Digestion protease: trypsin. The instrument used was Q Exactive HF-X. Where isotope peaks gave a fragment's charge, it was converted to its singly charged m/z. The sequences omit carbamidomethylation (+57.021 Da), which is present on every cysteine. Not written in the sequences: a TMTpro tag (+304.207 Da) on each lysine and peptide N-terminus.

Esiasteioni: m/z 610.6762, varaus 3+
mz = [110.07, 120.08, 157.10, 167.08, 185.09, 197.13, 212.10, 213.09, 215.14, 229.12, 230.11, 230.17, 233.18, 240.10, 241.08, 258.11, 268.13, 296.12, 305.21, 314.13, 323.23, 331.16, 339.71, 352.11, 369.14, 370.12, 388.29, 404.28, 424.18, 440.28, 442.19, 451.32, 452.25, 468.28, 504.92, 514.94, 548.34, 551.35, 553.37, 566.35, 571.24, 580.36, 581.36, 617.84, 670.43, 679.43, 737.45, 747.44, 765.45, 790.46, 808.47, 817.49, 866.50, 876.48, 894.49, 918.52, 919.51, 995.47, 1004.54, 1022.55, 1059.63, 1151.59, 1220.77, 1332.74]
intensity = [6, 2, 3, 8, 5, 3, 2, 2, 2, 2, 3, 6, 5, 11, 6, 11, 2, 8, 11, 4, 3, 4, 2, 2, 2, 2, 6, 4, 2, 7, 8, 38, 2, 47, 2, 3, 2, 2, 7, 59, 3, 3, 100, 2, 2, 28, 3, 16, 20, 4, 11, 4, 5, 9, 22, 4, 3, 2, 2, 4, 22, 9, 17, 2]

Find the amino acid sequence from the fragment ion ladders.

The 3+ precursor ion, m/z 610.6762, has neutral mass 1829.007 Da.

With water plus a proton (19.018) as the starting point, the y ladder from the C-terminus reads:
y1 451.32: +432.30 = K(+304.21)
y2 566.35: +115.03 = D
y3 679.43: +113.08 = L/I
y4 808.47: +129.04 = E
From the last y ion up to MH+: 1021.54 = a gap, left open

b-ion series, N-terminus onward, starting at 1.007 (a proton):
b1 468.28: +467.27 = Y with the terminal +304.21
b2 581.36: +113.08 = L/I
b4 765.45: +184.09 = a gap, perhaps P + S
b5 894.49: +129.04 = E
b6 1022.55: +128.06 = Q
b7 1151.59: +129.04 = E
From the last b ion to the whole peptide (MH+ - H2O): 660.41 = a gap, left open

Putting the steps together: YL[gap 184.09]EQELDK. This is not a full sequence. Each L may be isoleucine.

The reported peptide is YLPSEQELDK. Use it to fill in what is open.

184.09: PS, 184.085 by calculation
Whole peptide: calculated 1829.007 Da, measured 1829.007.

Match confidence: 0.99
Interpreted peaks:
  451.32 y1
  566.35 y2
  679.43 y3
  808.47 y4
  468.28 b1
  581.36 b2
  765.45 b4
  894.49 b5
  1022.55 b6
  1151.59 b7
  548.34 y2-H2O
  790.46 y4-H2O
  918.52 y5-H2O
  919.51 y5-NH3
  747.44 b4-H2O
  876.48 b5-H2O
  1004.54 b6-H2O
  440.28 a1
  553.37 a2
  737.45 a4
  866.50 a5
  157.10 int PS-CO
  167.08 int PS-H2O
  185.09 int PS
  229.12 int LD
  230.11 int EQ-CO
  240.10 int EQ-H2O
  258.11 int EQ
  296.12 int PSE-H2O
  314.13 int PSE
  442.19 int PSEQ
  571.24 int PSEQE
  305.21 cleaved tag